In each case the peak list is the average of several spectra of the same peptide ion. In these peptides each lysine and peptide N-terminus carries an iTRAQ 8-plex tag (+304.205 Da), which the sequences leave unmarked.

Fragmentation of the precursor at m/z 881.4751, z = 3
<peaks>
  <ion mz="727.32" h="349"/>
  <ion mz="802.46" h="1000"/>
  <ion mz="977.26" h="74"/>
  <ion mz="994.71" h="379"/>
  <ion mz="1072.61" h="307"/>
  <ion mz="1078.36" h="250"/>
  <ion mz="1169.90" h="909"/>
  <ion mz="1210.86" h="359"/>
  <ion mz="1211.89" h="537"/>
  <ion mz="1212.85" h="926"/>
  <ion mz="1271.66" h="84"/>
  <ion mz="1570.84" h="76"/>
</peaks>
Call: EGSVTNMFTSIVGNVFGFK (60%)
Annotated peaks:
727.32: b11-H2O++
802.46: y4
994.71: b16++
1072.61: y7
1271.66: b9
1570.84: b12

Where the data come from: The sample under study is from Arabidopsis thaliana. Precursor fragmentation: CID. Low-resolution MS/MS; allow 0.5 m/z on fragment masses.